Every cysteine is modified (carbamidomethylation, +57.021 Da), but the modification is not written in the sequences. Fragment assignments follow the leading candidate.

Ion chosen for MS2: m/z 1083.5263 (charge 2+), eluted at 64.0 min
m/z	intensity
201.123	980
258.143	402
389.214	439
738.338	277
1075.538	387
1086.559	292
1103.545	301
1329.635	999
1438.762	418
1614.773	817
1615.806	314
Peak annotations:
389.214 → y3 +NQK
738.338 → y6 +GEY
1103.545 → b9
1329.635 → b11 +PE
1614.773 → b14 +VGE
258.143 → y2-NH3
201.123 → a2
What it could be:
1) DIDQQLSRFPEVGEYNQK | 90%
Monoisotopic mass: 2165.0389 Da
Error: -0.4 ppm
Backbone bonds with an ion: 5 of 17

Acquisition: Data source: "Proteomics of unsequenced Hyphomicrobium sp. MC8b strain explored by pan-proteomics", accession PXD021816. Taxonomy: Hyphomicrobium sp. MC8b. Sample conditions: strain: MC8b; material: cells; medium: mineral minimal medium; time: exponential phase; genome: PRJEB40967. The peptides come from proteins digested with trypsin. Acquisition instrument: Q Exactive HF.